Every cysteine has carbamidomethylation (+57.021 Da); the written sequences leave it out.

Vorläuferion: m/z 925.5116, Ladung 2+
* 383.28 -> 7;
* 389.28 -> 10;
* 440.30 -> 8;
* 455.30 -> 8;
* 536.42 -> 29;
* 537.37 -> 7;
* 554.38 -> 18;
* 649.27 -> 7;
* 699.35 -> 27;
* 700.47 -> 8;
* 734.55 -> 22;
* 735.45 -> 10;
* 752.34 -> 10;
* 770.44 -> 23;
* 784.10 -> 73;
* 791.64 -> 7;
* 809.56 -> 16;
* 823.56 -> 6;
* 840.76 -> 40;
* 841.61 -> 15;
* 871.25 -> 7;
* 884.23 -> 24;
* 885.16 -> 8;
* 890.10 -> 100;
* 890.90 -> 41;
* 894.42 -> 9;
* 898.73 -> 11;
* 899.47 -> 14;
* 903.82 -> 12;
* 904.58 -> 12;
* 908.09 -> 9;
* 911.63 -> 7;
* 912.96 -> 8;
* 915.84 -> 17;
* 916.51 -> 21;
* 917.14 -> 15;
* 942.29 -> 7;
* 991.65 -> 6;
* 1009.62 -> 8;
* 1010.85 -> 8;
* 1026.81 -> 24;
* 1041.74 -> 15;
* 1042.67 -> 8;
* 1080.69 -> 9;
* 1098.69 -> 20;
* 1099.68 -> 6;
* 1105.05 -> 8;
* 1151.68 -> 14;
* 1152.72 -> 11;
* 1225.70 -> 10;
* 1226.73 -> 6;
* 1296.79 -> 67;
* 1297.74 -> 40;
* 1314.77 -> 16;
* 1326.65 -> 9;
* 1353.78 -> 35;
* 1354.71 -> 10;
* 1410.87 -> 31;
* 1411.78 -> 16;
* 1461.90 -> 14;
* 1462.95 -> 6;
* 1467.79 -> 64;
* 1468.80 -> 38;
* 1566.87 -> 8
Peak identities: 389.28 y(3), 699.35 y(5), 770.44 y(6), 1041.74 y(9), 1098.69 y(10), 1296.79 y(12), 1353.78 y(13), 1410.87 y(14), 1467.79 y(15), 1566.87 y(16), 784.10 y(16)++, 840.76 y(17)++, 383.28 b(4), 440.30 b(5), 554.38 b(7), 809.56 b(10), 1009.62 b(12), 1080.69 b(13), 1151.68 b(14), 1314.77 b(15), 1461.90 b(16), 823.56 y(7)-H2O, 911.63 y(8)-NH3, 791.64 b(10)-H2O, 904.58 b(11)-H2O, 991.65 b(12)-H2O, 536.42 y(4) or b(7)-H2O, 734.55 y(15)++ or b(9)-H2O, 916.51 prec-H2O++, 700.47 y(5) isotope, 1042.67 y(9) isotope, 1099.68 y(10) isotope, 1152.72 b(14) isotope, 1297.74 y(12) isotope, 1354.71 y(13) isotope, 1411.78 y(14) isotope, 1462.95 b(16) isotope, 1468.80 y(15) isotope
Best hit: VAIVGGGPTGISAAYFLTR
Assignment confidence: high
Molecular formula: C85H136N22O24
Calculated monoisotopic mass: 1849.0098 Da
Mass error: -0.6 ppm
Matched intensity: 66%
Protein's organism: Eubacterium limosum
Residues the ladder does not order: V1-A2, P8-T9, I11-S12, L17-R19

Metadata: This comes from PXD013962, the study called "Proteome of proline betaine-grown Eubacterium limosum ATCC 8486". The sample material stems from Eubacterium limosum. The sample: strain: ATCC 8486; material: cells; medium: defined medium with 50 mM proline betaine; treatment: growth substrate proline betaine. The proteins were cleaved with trypsin. The measurements were made on Orbitrap Fusion. Fragment tolerance: 0.5 m/z.